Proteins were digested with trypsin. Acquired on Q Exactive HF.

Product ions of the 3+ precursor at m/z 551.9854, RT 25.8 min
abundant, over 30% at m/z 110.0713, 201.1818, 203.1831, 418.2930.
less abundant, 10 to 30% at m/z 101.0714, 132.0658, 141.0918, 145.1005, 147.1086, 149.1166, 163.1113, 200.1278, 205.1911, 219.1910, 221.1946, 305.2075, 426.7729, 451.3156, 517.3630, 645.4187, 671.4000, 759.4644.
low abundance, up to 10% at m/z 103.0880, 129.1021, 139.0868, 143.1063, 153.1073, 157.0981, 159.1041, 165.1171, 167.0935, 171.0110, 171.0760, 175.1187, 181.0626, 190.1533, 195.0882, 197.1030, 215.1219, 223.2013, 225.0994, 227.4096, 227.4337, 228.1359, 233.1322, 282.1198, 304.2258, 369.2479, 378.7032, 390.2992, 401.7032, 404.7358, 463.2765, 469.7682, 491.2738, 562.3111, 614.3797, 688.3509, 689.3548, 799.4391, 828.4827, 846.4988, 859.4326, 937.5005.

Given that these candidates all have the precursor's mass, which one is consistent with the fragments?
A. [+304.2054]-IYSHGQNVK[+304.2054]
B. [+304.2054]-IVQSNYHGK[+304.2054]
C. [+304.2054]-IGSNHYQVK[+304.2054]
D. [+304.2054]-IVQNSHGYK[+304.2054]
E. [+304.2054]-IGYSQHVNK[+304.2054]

Choice D ([+304.2054]-IVQNSHGYK[+304.2054]). Tally of matched b and y ions: 2 for A, 6 for B, 2 for C, 9 for D and 2 for E.

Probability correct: 0.99
Fragment assignments:
451.3156 y1
614.3797 y2
671.4000 y3
404.7358 y4++
418.2930 b1
517.3630 b2
645.4187 b3
759.4644 b4
846.4988 b5
828.4827 b5-H2O
390.2992 a1
282.1198 int. SHG
101.0714 Imm-Q
110.0713 Imm-H